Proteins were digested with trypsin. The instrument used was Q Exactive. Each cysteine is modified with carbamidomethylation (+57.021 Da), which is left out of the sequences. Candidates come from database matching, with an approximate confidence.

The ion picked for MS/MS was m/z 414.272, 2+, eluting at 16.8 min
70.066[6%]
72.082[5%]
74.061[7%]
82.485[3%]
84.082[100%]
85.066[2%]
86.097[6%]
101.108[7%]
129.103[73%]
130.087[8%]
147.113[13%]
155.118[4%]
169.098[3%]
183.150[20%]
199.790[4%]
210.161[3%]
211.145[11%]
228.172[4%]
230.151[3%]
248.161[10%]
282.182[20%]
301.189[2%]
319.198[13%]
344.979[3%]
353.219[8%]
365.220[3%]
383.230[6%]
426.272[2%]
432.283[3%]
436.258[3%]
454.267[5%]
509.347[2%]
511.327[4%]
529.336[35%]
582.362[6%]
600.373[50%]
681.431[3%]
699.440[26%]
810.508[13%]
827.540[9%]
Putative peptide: KVAPLATK (0.99)
PTMs: none
Backbone bonds with an ion: 7 of 7
From protein: Flavin-dependent thymidylate synthase (thyX, A0AAE6IWR5)
Annotated peaks:
70.066[6%] "immonium P"
72.082[5%] "immonium V"
74.061[7%] "immonium T"
82.485[3%] "n/a"
84.082[100%] "immonium K-NH3"
85.066[2%] "n/a"
86.097[6%] "immonium L/I"
101.108[7%] "a1"
129.103[73%] "y1-H2O"
130.087[8%] "y1-NH3"
147.113[13%] "y1"
155.118[4%] "n/a"
169.098[3%] "int AP"
183.150[20%] "n/a"
199.790[4%] "n/a"
210.161[3%] "b2-H2O"
211.145[11%] "b2-NH3"
228.172[4%] "b2"
230.151[3%] "y2-H2O"
248.161[10%] "y2"
282.182[20%] "b3-NH3"
301.189[2%] "y3-H2O"
319.198[13%] "y3"
344.979[3%] "n/a"
353.219[8%] "int APLA"
365.220[3%] "n/a"
383.230[6%] "int PLAT"
426.272[2%] "n/a"
432.283[3%] "y4"
436.258[3%] "n/a"
454.267[5%] "n/a"
509.347[2%] "b5"
511.327[4%] "y5-H2O"
529.336[35%] "y5"
582.362[6%] "y6-H2O"
600.373[50%] "y6"
681.431[3%] "b7"
699.440[26%] "y7"
810.508[13%] "n/a"
827.540[9%] "prec"